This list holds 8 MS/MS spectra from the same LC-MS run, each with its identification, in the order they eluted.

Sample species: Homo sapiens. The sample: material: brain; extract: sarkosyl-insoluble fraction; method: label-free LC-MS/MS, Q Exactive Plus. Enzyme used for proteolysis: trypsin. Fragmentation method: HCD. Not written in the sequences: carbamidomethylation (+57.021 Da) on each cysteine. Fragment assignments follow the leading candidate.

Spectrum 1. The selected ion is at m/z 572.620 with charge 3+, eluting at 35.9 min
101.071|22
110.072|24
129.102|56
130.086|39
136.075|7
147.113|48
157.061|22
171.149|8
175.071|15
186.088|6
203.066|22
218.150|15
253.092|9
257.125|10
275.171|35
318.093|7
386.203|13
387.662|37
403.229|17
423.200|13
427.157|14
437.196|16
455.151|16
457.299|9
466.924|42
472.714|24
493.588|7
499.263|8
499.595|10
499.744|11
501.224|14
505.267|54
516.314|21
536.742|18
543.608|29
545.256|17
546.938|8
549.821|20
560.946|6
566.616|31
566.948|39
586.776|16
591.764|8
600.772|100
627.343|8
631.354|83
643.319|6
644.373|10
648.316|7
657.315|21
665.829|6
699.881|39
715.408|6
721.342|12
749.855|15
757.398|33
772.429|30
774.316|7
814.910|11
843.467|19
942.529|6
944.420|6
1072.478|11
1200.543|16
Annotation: b11++ 600.772, y12++ 631.354, y1-H2O+ 129.102, y14+++ 505.267, y1+ 147.113, y13+++ 466.924, p-NH3+++ 566.948, y13++ 699.881, y1-NH3+ 130.086, b6++ 387.662, y3+ 275.171, y14++ 757.398, p-H2O+++ 566.616, y8+ 772.429, y15+++ 543.608, immonium H 110.072, b8++ 472.714, b2+ 203.066, immonium Q 101.071, b12++ 657.315, y5+ 516.314, y11++ 549.821, y9+ 843.467, b10++ 536.742, y4+ 403.229, b11+ 1200.543, b4+ 455.151, b7++ 437.196, b14++ 749.855, a2+ 175.071, y2+ 218.150, a4+ 427.157, b9++ 501.224, y4-NH3+ 386.203, b13++ 721.342, b10+ 1072.478, y15++ 814.910, internal-GAQ 257.125, y6+ 644.373, internal-DH 253.092, b11-H2O++ 591.764, y6-NH3+ 627.343, b3+ 318.093, b6+ 774.316, immonium Y 136.075, y10+ 942.529, y7+ 715.408, internal-QG 186.088, b8+ 944.420
Match: SDDHYRVAGAQIQGAK (99%)
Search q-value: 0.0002
Species: Homo sapiens
Precursor neutral mass: 1714.838 Da
Specificity: one end was not made by the enzyme

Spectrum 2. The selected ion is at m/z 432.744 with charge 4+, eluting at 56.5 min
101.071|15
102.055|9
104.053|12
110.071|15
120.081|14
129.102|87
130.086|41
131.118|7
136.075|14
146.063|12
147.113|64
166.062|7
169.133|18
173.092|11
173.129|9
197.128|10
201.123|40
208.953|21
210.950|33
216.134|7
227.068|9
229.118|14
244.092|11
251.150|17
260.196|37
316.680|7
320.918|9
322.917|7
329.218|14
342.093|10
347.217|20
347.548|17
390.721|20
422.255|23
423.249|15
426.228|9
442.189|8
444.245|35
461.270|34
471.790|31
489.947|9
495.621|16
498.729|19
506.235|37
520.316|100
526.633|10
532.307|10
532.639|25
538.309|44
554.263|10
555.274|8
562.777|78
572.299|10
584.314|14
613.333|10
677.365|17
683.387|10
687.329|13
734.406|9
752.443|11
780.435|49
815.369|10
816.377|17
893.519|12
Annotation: y9++ 520.316, y1-H2O+ 129.102, y1+ 147.113, y1-NH3+ 130.086, y2+ 260.196, b4+ 444.245, y8++ 471.790, y7++ 422.255, immonium Q 101.071, b3+ 329.218, b6+ 687.329, b5+ 572.299, immonium E 102.055, b5-NH3+ 555.274, b2+ 216.134
Match: KSLDQDPVVRAQEIK with an M+2 precursor (99%)
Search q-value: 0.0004
Species: Homo sapiens
Precursor neutral mass: 1726.947 Da (M+2 peak)

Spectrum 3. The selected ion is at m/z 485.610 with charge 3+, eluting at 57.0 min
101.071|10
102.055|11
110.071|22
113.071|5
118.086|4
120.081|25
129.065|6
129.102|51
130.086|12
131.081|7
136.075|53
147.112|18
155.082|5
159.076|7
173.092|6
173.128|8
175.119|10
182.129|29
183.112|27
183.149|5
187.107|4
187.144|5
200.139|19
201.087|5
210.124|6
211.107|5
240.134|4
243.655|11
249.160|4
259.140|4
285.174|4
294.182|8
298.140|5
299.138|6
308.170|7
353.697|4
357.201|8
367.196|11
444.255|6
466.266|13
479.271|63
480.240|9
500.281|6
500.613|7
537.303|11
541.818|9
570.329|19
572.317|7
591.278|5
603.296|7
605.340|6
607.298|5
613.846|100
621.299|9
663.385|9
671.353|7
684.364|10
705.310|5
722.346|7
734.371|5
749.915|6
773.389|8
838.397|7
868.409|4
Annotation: y11++ 613.846, p-H2O+++ 479.271, a2+ 200.139, y10++ 570.329, immonium E 102.055, y4++ 243.655, y1+ 175.119, a1+ 101.071, y9++ 541.818, y12++ 663.385, b8-NH3+ 838.397, b2-H2O+ 210.124, internal-ERTI 500.281, b3-NH3+ 298.140, b2-NH3+ 211.107, y2-NH3+ 259.140
Match: QVSGPERTIPITR with an M+1 precursor (99%)
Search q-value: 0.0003
Species: Homo sapiens
Precursor neutral mass: 1453.808 Da (M+1 peak)

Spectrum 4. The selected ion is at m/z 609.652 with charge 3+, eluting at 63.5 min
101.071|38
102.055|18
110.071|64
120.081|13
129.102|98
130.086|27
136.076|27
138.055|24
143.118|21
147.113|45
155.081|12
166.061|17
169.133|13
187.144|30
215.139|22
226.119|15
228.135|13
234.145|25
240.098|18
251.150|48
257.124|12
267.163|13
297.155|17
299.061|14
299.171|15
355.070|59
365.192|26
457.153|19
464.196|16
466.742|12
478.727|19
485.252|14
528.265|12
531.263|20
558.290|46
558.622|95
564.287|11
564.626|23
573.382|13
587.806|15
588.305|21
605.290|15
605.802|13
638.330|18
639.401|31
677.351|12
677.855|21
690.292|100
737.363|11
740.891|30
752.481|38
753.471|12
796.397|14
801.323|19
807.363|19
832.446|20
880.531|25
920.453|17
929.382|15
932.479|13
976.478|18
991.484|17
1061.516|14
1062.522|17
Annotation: y6+ 690.292, y1-H2O+ 129.102, y1+ 147.113, b7+ 752.481, immonium Q 101.071, b6+ 639.401, y1-NH3+ 130.086, b8+ 880.531, y2+ 234.145, a2+ 143.118, internal-PEDD 457.153, y7-NH3+ 801.323, immonium E 102.055, y4+ 464.196, y8-NH3+ 929.382, b3+ 299.171
Match: GLQRALLQQQPEDDSK with an M+1 precursor (99%)
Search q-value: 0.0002
Species: Homo sapiens
Precursor neutral mass: 1825.934 Da (M+1 peak)

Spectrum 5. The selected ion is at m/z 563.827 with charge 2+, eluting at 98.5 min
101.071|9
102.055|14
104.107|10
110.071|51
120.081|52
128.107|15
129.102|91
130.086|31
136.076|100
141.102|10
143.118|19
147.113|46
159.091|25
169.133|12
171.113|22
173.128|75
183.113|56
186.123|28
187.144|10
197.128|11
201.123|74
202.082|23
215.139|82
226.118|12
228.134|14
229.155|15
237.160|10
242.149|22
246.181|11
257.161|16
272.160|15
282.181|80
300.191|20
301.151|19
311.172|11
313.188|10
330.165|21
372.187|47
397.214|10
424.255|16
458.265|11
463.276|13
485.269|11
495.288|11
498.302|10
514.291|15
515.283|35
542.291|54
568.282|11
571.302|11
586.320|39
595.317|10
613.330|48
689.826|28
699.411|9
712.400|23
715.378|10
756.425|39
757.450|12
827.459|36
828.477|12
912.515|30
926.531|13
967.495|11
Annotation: y2+ 215.139, b3-H2O+ 282.181, a2+ 173.128, b2+ 201.123, b2-H2O+ 183.113, internal-AGKD 372.187, y6+ 586.320, y8+ 756.425, y9+ 827.459, y5+ 515.283, b10+ 912.515, internal-AGL 242.149, y3+ 330.165, b3+ 300.191, internal-GKD 301.151, internal-AGK 257.161, internal-TVA 272.160, y11++ 514.291, internal-VAG 228.134, y10+ 926.531, y2-H2O+ 197.128, y4+ 458.265, internal-AGLA 313.188
Match: VTVAGLAGKDPV (99%)
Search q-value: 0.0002
Species: Homo sapiens
Precursor neutral mass: 1125.639 Da
Specificity: one end was not made by the enzyme

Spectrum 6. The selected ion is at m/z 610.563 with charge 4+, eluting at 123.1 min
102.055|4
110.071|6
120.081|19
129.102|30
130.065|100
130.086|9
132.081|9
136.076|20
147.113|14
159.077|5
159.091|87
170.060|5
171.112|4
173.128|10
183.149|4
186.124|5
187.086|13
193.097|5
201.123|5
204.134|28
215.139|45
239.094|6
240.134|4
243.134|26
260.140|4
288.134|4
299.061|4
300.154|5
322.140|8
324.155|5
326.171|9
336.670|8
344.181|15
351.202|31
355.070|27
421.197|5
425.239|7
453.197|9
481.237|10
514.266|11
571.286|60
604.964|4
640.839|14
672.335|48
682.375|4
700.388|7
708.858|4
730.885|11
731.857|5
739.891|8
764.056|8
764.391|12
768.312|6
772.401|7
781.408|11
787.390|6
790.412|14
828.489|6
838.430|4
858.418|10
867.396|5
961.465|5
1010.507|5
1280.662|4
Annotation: immonium W 159.091, y5+ 571.286, y6+ 672.335, a2+ 215.139, y3+ 351.202, y1-H2O+ 129.102, y2+ 204.134, b2+ 243.134, immonium Y 136.076, immonium F 120.081, b3+ 344.181, b11++ 640.839, y1+ 147.113, b14++ 790.412, b13-H2O++ 730.885, y4+ 514.266, b14-H2O++ 781.408, internal-TV-CO 173.128, y7+ 858.418, internal-PPEE 453.197, b3-H2O+ 326.171, y1-NH3+ 130.086, internal-TGY 322.140, b13++ 739.891, y6++ 336.670, b6+ 700.388, b4-H2O+ 425.239, b7+ 828.489, y2-H2O+ 186.124, internal-PTT 300.154, internal-TG 159.077, y7-NH3++ 421.197, internal-PPE 324.155, internal-TV 201.123, immonium E 102.055, b6-H2O+ 682.375, internal-TW 288.134, internal-TW-CO 260.140, b11+ 1280.662
Match: LETVKEKPPEEPTTWTGYFGK with an M+2 precursor (99%)
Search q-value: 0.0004
Species: Homo sapiens
Precursor neutral mass: 2438.223 Da (M+2 peak)

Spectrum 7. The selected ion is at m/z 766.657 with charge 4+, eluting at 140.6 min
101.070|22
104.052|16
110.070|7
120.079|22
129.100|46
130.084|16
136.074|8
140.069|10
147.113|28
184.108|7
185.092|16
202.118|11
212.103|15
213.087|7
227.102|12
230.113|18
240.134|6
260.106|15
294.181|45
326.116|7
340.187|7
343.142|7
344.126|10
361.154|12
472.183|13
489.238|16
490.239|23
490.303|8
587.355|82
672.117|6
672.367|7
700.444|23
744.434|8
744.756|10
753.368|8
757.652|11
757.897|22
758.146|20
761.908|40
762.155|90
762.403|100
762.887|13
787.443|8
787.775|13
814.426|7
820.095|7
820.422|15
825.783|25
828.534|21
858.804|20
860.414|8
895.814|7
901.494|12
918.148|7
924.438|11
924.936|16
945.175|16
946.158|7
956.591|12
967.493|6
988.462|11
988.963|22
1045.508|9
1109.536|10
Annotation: p-NH3++++ 13C 762.403, p-NH3++++ 762.155, y5+ 587.355, y2+ 294.181, p-H2O++++ 761.908, y1+ 147.113, y21+++ 825.783, y6+ 700.444, a1+ 101.070, b17-NH3++ 988.963, immonium F 120.079, y7+ 828.534, y22+++ 858.804, b2+ 230.113, immonium M 104.052, y24+++ 945.175, y1-NH3+ 130.084, b16-NH3++ 924.936, internal-MQ 260.106, b2-H2O+ 212.103, y20+++ 13C 787.775, b4-NH3+ 472.183, y23+++ 901.494, b3+ 361.154, y8+ 956.591, b17-H2O++ 988.462, b16-H2O++ 924.438, a2+ 202.118, b3-NH3+ 344.126, b19-NH3++ 1109.536, b18-NH3++ 1045.508, y4+ 490.303, y20+++ 787.443, b15-NH3++ 860.414, y19+++ 744.434, immonium H 110.070, b3-H2O+ 343.142, b2-NH3+ 213.087
Match: QTMQVDEHARPQTTLEQLQKLPPVFK with an M+1 precursor (98%)
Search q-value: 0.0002
Species: Homo sapiens
Precursor neutral mass: 3062.599 Da (M+1 peak)

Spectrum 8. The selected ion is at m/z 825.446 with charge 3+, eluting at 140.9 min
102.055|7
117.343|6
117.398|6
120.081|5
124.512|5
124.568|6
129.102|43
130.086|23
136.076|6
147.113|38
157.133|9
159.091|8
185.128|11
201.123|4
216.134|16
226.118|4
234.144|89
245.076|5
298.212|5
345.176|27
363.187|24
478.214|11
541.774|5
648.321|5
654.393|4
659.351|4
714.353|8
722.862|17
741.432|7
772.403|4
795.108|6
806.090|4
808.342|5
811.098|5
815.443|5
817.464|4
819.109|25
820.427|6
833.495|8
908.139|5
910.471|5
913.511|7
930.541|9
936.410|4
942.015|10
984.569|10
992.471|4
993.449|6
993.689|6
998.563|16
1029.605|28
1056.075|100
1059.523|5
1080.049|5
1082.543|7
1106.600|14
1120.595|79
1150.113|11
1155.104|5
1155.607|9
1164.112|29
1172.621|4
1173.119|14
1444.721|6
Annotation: b19++ 1056.075, y2+ 234.144, b20++ 1120.595, y1-H2O+ 129.102, y1+ 147.113, b21++ 1164.112, b9+ 1029.605, y3-H2O+ 345.176, p-H2O+++ 819.109, y3+ 363.187, y1-NH3+ 130.086, y13++ 722.862, b18++ 998.563, y2-H2O+ 216.134, b2+ 185.128, y4+ 478.214, b17++ 942.015, b21-NH3++ 1155.607, b8+ 930.541, a2+ 157.133, b15++ 833.495, y13-NH3++ 714.353, immonium E 102.055, b16++ 913.511, b13++ 741.432, y15-NH3++ 820.427, immonium Y 136.076, y13+ 1444.721, y6+ 648.321, y19-NH3++ 1080.049, y16++ 910.471, y7+ 808.342, b3+ 298.212, internal-DE 245.076, b21-H2O++ 1155.104, y9+ 992.471, y14++ 772.403, b6+ 654.393, internal-PQ 226.118, b7+ 817.464
Match: LAIAERYLVPQARALCGLDESK with an M+1 precursor (99%)
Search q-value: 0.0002
Species: Homo sapiens
Precursor neutral mass: 2473.316 Da (M+1 peak)